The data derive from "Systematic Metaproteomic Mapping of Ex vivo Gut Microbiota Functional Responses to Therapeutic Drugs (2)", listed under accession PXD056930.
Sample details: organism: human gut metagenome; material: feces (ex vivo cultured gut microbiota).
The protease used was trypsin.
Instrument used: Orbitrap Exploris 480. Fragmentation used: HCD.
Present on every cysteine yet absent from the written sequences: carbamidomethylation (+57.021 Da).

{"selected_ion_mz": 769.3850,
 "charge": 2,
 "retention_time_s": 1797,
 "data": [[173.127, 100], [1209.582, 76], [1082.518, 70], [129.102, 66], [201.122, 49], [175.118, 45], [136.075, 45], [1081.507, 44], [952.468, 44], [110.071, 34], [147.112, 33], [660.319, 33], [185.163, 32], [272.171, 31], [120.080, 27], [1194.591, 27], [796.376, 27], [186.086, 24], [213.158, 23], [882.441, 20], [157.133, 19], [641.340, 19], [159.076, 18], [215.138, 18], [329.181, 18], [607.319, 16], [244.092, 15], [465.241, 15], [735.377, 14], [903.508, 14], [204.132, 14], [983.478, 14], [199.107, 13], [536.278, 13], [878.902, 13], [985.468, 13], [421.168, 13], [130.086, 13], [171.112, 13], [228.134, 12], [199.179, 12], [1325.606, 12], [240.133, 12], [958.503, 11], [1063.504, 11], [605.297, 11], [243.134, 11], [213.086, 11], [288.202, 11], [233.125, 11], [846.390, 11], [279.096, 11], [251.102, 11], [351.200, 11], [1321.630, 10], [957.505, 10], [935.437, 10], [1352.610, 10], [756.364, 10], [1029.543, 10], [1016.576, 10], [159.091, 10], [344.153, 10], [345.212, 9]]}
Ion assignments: 147.11 -> y1 +K; 204.13 -> y2 +G; 351.20 -> y3 +F; 465.24 -> y4 +N; 536.28 -> y5 +A; 607.32 -> y6 +A; 735.38 -> y7 +Q; 882.44 -> y8 +F; 983.48 -> y9 +T; 1209.58 -> y11 +PE; 605.30 -> y11^2; 201.12 -> b2 +TV; 329.18 -> b3 +Q; 129.10 -> y1-H2O; 130.09 -> y1-NH3; 660.32 -> y12-H2O^2; 985.47 -> b9-NH3; 173.13 -> a2; 120.08 -> immonium F
Matches:
  TVQPETFQAANFGK (very high, 99%)
Monoisotopic mass: 1536.7573 Da | Cleavages seen: 11 of 13 | Termini: one end was not made by the enzyme